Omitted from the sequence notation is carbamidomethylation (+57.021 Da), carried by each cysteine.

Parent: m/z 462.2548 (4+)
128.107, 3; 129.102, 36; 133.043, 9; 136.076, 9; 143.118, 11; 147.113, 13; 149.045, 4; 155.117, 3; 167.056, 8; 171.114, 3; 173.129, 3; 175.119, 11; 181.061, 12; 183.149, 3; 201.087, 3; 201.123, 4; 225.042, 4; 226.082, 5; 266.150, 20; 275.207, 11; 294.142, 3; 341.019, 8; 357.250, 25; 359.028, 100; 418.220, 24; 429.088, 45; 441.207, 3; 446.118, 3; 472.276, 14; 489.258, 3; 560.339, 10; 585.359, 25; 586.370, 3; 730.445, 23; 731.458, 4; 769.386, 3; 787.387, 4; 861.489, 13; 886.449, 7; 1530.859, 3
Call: VTDKIEEAVMGIDGIKK 0.99
PTMs: none
Molecular formula: C80H140N20O27S
Intensity explained: 25%
Cleavages seen: 8 of 16
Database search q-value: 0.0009
Marked peaks: y1-H2O at 129.10; y1 at 147.11; a2 at 173.13; b2 at 201.12; y2 at 275.21; y5 at 560.34; y7 at 730.45; y8 at 861.49; b8 at 886.45; y14 at 1530.86

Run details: The sample: organism: Helicobacter pylori. Enzyme: trypsin.